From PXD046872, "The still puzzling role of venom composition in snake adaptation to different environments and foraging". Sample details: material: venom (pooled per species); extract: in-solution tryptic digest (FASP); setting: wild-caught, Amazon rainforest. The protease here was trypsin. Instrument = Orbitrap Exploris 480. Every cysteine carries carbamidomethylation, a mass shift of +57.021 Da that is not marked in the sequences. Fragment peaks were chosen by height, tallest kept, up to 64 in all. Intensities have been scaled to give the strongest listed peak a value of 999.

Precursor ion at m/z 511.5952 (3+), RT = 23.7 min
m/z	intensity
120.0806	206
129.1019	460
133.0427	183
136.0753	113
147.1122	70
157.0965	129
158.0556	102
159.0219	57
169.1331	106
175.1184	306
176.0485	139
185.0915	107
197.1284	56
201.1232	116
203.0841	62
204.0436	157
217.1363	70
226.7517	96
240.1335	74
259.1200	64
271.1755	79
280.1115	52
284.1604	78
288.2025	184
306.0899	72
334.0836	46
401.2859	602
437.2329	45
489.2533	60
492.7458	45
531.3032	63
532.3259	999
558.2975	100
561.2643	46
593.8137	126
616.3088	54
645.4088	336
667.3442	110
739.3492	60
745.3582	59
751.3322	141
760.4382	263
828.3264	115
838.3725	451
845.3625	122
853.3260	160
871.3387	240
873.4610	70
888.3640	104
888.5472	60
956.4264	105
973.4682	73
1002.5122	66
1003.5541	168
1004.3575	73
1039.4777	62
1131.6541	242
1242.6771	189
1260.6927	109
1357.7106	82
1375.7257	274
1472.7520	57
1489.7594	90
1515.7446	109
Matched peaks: b1 = 158.0556; y1 = 175.1184; y2-NH3 = 271.1755; y2 = 288.2025; y3 = 401.2859; y4 = 532.3259; y5 = 645.4088; y6 = 760.4382; b7-NH3 = 871.3387; b7 = 888.3640; y8 = 1003.5541; y9 = 1131.6541; y10-H2O = 1242.6771; y10 = 1260.6927; y11-H2O = 1357.7106; y11 = 1375.7257
Proposed peptides:
  [Carbamyl]-NDEKDKDIMLIR (0.90)
Modifications: carbamylation on the N-terminus
Formula: C63H109N19O23S
Error: -1.7 ppm
Bond coverage: 10 of 11
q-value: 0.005
Protein match: BATXSVSP6 (A0A1L8D674)
Residues: 104-115
Neutral mass: 1531.764 Da